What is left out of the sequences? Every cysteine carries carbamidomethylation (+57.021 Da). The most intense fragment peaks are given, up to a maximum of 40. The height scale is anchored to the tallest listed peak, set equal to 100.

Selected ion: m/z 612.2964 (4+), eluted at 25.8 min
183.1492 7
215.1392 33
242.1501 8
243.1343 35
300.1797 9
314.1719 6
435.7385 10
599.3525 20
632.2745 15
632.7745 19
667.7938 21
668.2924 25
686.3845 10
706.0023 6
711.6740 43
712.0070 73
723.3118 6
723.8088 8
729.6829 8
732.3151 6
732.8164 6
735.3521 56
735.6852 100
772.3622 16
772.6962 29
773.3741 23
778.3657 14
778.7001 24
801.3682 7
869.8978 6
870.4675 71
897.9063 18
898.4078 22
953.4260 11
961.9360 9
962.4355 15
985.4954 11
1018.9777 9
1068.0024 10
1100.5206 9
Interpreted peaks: y5 at 599.3525, y5++ at 300.1797, y6 +S at 686.3845, y8 +PS at 870.4675, y8++ at 435.7385, y9 +D at 985.4954, y10 +D at 1100.5206, y16++ at 897.9063, y17++ +Q at 961.9360, y19+++ +PI at 711.6740, y20+++ +A at 735.3521, y21+++ +Q(deam) at 778.3657, b2 +IQ(deam) at 243.1343, b3 +A at 314.1719, y17-NH3++ at 953.4260, a2 at 215.1392, int IQ at 242.1501, y19+++ isotope at 712.0070, y20+++ isotope at 735.6852, y21+++ isotope at 778.7001, y16++ isotope at 898.4078, y17++ isotope at 962.4355
Rank 1: IQ(deam)APIQGHYAEHDDPSSPEVVR
Estimated probability: 0.85
Also possible: none
Chemical formula: C106H160N30O37
Theoretical neutral mass: 2445.1561 Da
Error: +0.2 ppm
Intensity explained: 73%
Backbone bonds with an ion: 10 of 21

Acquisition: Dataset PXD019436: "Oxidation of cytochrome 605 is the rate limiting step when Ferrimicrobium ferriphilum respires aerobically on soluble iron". Sample source (organism): Ferrimicrobium acidiphilum DSM 19497. Proteolytic enzyme: trypsin. Acquired on Orbitrap Fusion with HCD.